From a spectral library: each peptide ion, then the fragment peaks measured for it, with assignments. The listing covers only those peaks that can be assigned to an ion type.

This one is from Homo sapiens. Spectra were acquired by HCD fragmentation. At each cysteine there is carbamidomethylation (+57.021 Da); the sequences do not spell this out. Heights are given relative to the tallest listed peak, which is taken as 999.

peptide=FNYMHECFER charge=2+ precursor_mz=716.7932
<peaks>
[104.053, 79] [imm(M)]
[110.072, 372] [imm(H)]
[120.081, 736] [imm(F)]
[136.076, 371] [imm(Y)]
[175.119, 383] [y(1)]
[234.124, 70] [a(2)]
[245.093, 132] [b(2)-NH3]
[262.118, 999] [b(2)]
[425.181, 383] [b(3)]
[439.184, 299] [y(6)^2]
[504.705, 101] [y(7)^2]
[586.234, 213] [y(8)^2]
[611.260, 276] [y(4)]
[634.746, 78] [y(9)-NH3^2]
[643.256, 158] [y(9)^2]
[708.277, 97] [parent-NH3^2]
[740.302, 480] [y(5)]
[877.363, 780] [y(6)]
[1008.401, 452] [y(7)]
[1171.467, 216] [y(8)]
</peaks>
Confidence in the match: 0.99

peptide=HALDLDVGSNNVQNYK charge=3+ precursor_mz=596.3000
<peaks>
[110.072, 84] [imm(H)]
[129.103, 73] [y(1)-H2O]
[136.077, 147] [imm(Y)]
[147.114, 92] [y(1)]
[181.109, 54] [a(2)]
[209.105, 233] [b(2)]
[304.179, 64] [b(3)-H2O]
[310.178, 112] [y(2)]
[322.190, 62] [b(3)]
[424.221, 180] [y(3)]
[437.218, 172] [b(4)]
[534.273, 82] [y(4)-H2O]
[535.254, 166] [y(4)-NH3]
[550.304, 171] [b(5)]
[552.283, 221] [y(4)]
[647.317, 78] [b(6)-H2O]
[651.351, 171] [y(5)]
[665.330, 999] [b(6)]
[736.403, 46] [a(7)]
[764.397, 162] [b(7)]
[765.398, 180] [y(6)]
[821.421, 93] [b(8)]
[862.415, 56] [y(7)-NH3]
[879.439, 112] [y(7)]
[966.467, 82] [y(8)]
[1006.468, 106] [y(9)-NH3]
[1023.494, 184] [y(9)]
</peaks>
Confidence in the match: 0.99